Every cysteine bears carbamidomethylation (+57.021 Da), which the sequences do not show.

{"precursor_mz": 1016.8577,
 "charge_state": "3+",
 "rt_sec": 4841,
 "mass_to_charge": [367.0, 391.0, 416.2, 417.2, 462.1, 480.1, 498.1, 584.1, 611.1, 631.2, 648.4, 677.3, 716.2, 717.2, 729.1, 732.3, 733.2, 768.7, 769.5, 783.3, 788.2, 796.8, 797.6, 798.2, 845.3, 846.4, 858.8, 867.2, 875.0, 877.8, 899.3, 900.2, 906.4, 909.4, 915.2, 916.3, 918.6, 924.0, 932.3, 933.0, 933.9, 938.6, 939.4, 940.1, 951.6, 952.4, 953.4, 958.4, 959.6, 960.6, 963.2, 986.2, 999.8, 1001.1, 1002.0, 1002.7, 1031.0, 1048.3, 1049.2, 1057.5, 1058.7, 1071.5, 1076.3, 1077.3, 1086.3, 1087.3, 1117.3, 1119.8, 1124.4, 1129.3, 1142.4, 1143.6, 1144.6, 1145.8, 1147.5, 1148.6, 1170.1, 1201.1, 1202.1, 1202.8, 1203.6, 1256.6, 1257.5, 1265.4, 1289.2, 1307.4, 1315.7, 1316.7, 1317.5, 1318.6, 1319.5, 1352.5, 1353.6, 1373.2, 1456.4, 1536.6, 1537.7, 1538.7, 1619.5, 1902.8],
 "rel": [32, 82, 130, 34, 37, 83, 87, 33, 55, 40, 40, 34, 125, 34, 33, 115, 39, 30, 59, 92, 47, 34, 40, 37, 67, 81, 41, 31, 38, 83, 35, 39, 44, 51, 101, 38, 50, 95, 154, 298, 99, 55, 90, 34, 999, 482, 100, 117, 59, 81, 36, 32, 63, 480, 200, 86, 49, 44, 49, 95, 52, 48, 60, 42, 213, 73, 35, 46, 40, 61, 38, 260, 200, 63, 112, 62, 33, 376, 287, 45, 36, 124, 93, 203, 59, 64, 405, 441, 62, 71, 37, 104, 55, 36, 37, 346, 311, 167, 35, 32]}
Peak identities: 783.3 y7 | 732.3 y13 2+ | 846.4 y15 2+ | 951.6 y17 2+ | 1001.1 y18 2+ | 1057.5 y19 2+ | 1086.3 y20 2+ | 1143.6 y21 2+ | 1201.1 y22 2+ | 1265.4 y23 2+ | 1315.7 y24 2+ | 877.8 y24 3+ | 915.2 y25 3+ | 648.4 b6 | 1147.5 b11 | 729.1 b14 2+ | 963.2 b18 2+ | 1316.7 b25 2+ | 1373.2 b26 2+ | 933.0 y26-H2O 3+ | 1256.6 y23-H2O 2+ or y23-NH3 2+ | 1148.6 b11 M+1
Rank 1: YAAITQDN(deam)GLVPIVEPEILLDGDHGIER
Reliability: 95%
Alternative assignments: none
Mods: deamidation on N8 | Elemental formula: C135H214N34O46 | Monoisotopic mass: 3047.5451 Da | Explained intensity: 44% | Precursor neutral mass: 3047.551 Da | Residues the ladder does not order: Y1-A3, P12-I13, P16-I18, L19-D21, G22-G25, E27-R28

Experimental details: The digest was prepared with trypsin. Precursor fragmentation: CID. Fragment tolerance: 0.5 m/z.